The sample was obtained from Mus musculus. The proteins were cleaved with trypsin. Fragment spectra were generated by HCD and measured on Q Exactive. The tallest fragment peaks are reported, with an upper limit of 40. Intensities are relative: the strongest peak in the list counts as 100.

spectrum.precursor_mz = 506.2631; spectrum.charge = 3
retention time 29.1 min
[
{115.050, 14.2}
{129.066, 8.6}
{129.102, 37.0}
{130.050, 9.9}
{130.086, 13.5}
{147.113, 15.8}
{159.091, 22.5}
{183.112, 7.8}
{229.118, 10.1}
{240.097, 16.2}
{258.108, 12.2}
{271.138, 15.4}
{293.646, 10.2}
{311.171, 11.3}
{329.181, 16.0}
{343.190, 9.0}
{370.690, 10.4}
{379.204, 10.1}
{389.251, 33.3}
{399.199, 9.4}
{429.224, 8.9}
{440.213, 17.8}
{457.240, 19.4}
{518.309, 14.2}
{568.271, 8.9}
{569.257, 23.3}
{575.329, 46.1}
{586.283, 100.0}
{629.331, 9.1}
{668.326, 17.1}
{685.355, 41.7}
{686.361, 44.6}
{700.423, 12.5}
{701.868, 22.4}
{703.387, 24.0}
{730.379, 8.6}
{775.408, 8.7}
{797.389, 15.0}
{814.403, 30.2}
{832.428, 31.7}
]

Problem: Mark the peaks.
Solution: 147.11 (y1 +K), 389.25 (y2 +K[GG]), 575.33 (y3 +W), 703.39 (y4 +Q), 832.43 (y5 +E), 329.18 (b3 +KAE), 457.24 (b4 +Q), 586.28 (b5 +E), 293.65 (b5 2+), 685.36 (b6 +V), 814.40 (b7 +E), 129.10 (y1-H2O), 130.09 (y1-NH3), 686.36 (y4-NH3), 183.11 (b2-NH3), 311.17 (b3-H2O), 440.21 (b4-NH3), 568.27 (b5-H2O), 569.26 (b5-NH3), 668.33 (b6-NH3), 229.12 (EV internal), 240.10 (EQ-H2O internal), 258.11 (EQ internal), 429.22 (WK[GG] internal), 159.09 (W immonium)

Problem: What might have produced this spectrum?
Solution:
* KAEQEVEQWK[GG]K [99%]

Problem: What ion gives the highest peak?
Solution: The ion b5 accounts for m/z 586.283: the first 5 residues (KAEQE), charge 1+.

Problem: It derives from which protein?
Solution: Formin-like protein 1 (Fmnl1, Q9JL26), residues 994 to 1004.

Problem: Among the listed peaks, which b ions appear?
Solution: b3, b4, b5, b6 and b7.